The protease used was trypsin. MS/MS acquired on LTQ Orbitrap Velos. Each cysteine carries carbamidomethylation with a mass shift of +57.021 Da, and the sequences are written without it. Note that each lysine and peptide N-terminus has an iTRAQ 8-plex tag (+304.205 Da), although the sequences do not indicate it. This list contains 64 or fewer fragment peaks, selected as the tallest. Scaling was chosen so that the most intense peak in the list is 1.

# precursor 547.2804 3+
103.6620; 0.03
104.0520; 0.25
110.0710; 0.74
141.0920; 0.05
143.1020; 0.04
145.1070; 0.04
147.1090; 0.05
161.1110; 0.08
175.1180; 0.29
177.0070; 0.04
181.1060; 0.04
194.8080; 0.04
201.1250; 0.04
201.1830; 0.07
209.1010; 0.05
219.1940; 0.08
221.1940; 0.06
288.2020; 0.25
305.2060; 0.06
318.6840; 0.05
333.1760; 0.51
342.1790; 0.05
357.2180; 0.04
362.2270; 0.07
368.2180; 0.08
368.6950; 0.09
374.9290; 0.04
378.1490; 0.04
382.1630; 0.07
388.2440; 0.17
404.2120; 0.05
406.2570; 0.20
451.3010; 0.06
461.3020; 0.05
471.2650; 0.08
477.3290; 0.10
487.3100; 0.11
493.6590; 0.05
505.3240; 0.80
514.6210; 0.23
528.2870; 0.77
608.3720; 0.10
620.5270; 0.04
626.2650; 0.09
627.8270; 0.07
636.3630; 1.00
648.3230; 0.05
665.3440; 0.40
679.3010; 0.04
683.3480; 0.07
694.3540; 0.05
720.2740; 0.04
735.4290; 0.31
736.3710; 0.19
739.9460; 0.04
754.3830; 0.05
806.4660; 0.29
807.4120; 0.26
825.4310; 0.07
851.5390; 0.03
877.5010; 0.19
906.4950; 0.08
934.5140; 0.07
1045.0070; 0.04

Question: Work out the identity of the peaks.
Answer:
175.1180 y1 +R
288.2020 y2 +L
626.2650 y5 +GNS(ph)
382.1630 y6(2+) +H
406.2570 b1 +T
505.3240 b2 +V
636.3630 b3 +M
735.4290 b4 +V
806.4660 b5 +A
877.5010 b6 +A
357.2180 y3-H3PO4
471.2650 y4-H3PO4
528.2870 y5-H3PO4
665.3440 y6-H3PO4
333.1760 y6-H3PO4(2+)
736.3710 y7-H3PO4
368.6950 y7-H3PO4(2+)
807.4120 y8-H3PO4
404.2120 y8-H3PO4(2+)
906.4950 y9-H3PO4
487.3100 b2-H2O
627.8270 b10-H3PO4(2+)
477.3290 a2
608.3720 a3
514.6210 p-H3PO4(3+)
181.1060 AH-CO internal
209.1010 AH internal
104.0520 Imm-M
110.0710 Imm-H

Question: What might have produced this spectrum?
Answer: TVMVAAHGNS(ph)LR
Probability: 99%

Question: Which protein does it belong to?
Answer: Phosphoglycerate mutase (PGAM_6, B7FU06), residues 203 to 214.

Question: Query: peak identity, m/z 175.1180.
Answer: m/z 175.1180 corresponds to y1, i.e. the last residue (R), charge 1+.

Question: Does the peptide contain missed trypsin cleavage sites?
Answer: Missed cleavages: none.

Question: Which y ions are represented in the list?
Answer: y1, y2, y5 and y6.